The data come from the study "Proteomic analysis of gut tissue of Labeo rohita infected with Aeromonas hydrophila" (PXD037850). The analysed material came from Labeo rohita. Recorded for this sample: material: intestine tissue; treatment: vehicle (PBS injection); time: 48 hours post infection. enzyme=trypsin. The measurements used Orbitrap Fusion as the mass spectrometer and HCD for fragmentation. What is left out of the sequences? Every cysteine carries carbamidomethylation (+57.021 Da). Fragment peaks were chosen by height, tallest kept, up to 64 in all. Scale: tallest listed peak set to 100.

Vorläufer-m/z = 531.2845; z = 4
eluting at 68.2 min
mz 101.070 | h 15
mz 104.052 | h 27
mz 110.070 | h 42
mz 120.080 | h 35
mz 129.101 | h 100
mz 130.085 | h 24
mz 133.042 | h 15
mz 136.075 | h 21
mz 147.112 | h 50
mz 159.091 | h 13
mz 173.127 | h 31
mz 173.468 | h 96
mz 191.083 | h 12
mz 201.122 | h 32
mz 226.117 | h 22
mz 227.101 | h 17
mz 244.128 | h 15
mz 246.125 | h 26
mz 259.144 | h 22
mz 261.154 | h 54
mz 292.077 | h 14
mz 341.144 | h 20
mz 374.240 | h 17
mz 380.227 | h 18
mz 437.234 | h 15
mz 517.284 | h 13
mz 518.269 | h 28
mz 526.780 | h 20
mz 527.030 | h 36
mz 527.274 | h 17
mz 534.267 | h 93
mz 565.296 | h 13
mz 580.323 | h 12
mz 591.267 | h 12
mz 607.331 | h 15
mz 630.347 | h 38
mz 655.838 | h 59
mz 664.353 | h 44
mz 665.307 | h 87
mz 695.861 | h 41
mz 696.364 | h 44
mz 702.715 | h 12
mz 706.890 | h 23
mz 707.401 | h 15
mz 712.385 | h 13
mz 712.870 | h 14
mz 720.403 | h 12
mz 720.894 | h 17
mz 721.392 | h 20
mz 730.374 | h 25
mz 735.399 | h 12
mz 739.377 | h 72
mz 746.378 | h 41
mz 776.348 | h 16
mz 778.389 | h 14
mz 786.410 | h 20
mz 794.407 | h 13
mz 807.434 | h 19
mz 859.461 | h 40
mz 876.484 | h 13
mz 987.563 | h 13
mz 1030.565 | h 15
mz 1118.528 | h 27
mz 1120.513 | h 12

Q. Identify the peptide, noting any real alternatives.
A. {"QGIVHLDLKPENIMCINK": "99%"}

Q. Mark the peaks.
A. a1 (101.070), M immonium (104.052), H immonium (110.070), y1-H2O (129.101), y1-NH3 (130.085), C(cam) immonium (133.042), y1 (147.112), int. PE (227.101), y2-NH3 (244.128), b5-H2O^2+ (259.144), y2 (261.154), int. MC (292.077), int. PEN (341.144), y3 (374.240), b4-H2O (380.227), b5-H2O (517.284), b5-NH3 (518.269), parent-H2O^4+ (526.780), parent-NH3^4+ (527.030), y4 (534.267), b11-NH3^2+ (607.331), b12-NH3^2+ (664.353), y5 (665.307), b13-H2O^2+ (720.403), b13-NH3^2+ (720.894), b13-NH3^2+ M+1 (721.392), b7-NH3 (746.378), y6 (778.389), b14-NH3^2+ (786.410), y13^2+ (794.407), b8-NH3 (859.461), b8 (876.484), b9-NH3 (987.563), y9 (1118.528)

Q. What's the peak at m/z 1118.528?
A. m/z 1118.528 is identified as y9, representing the last 9 residues (PENIMCINK), charge 1+.

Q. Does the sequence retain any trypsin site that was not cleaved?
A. There are none.